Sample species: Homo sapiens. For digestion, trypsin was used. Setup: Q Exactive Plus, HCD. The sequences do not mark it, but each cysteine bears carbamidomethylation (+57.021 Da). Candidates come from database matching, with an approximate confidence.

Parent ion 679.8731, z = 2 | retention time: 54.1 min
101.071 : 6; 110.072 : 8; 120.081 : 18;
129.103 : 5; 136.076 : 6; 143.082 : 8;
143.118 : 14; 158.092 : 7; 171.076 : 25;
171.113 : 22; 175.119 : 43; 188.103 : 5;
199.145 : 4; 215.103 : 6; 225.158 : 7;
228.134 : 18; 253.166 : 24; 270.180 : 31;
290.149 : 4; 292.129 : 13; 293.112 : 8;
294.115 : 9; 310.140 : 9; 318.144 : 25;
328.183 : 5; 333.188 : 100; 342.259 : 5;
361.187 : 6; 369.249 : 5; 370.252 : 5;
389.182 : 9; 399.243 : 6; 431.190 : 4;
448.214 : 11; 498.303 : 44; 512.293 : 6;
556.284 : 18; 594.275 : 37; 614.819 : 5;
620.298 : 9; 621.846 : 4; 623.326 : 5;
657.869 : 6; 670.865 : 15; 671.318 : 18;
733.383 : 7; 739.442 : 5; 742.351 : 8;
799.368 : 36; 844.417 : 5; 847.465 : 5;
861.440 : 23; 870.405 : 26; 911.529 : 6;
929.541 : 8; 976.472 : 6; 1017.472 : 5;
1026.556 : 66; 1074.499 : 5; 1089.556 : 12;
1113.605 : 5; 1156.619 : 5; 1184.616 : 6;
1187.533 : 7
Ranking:
1. LRLDQLTAN[Deamidated]SAR - almost certain
Modified residues: deamidation on N9
Formula: C56H99N19O20
Mass error: +0.2 ppm
Matched intensity: 46%
Bond coverage: 9 of 11
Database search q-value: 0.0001
Protein: Glial fibrillary acidic protein (GFAP, P14136)
Residues: 125-136
Species: Homo sapiens
Stretches of unproven order: T7-A8, S10-A11
Peak labels:
ion	m/z
immonium Q	101.071
y1-NH3	158.092
y1	175.119
b2-NH3	253.166
y3	333.188
y4-NH3	431.190
y4	448.214
b4	498.303
y11-NH3²⁺	614.819
y6	620.298
y11²⁺	623.326
parent-H2O²⁺	670.865
y7	733.383
b6	739.442
y8-NH3	844.417
y8	861.440
b8	911.529
y9	976.472
b9	1026.556
y10	1089.556
b11	1184.616